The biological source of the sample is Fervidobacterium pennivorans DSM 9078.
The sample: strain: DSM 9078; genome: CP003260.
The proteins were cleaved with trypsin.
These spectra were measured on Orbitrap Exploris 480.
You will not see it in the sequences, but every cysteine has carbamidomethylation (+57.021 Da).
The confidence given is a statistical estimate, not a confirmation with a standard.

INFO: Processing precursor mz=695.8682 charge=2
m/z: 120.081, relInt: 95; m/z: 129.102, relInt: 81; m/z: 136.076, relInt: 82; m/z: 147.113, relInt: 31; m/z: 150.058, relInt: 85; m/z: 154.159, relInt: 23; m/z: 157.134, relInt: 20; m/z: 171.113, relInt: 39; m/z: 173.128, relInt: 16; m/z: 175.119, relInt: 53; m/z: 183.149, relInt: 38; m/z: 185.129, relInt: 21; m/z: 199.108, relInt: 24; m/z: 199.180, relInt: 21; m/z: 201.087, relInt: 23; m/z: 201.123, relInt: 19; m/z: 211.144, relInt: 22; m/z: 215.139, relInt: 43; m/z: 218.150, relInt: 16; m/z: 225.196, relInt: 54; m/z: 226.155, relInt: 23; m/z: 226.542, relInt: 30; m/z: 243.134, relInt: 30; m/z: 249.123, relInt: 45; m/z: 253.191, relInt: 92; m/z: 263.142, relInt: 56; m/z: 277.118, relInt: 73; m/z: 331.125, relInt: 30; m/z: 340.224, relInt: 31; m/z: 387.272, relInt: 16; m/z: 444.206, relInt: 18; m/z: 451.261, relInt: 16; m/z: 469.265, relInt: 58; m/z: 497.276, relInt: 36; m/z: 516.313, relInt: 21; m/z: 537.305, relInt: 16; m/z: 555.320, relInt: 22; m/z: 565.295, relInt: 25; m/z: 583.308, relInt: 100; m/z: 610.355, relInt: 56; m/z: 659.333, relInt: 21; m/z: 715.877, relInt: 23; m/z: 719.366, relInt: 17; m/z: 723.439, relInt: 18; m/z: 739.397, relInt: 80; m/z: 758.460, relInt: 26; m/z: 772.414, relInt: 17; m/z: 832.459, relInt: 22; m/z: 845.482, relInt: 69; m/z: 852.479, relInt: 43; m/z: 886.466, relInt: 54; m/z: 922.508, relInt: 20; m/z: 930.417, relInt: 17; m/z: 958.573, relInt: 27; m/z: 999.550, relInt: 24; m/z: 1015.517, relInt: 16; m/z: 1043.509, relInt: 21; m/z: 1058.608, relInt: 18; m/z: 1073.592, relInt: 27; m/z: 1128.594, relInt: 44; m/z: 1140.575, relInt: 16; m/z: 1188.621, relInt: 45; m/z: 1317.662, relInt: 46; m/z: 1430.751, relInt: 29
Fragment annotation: imm. F 120.081, y1 150.058, a2 249.123, y2 263.142, b2 277.118, internal-PKAEAI 610.355, b8 886.466, b9 999.550, b10 1128.594
Likeliest peptide: FELPKAEAIELM
Estimated confidence: fair
Other candidates: none in contention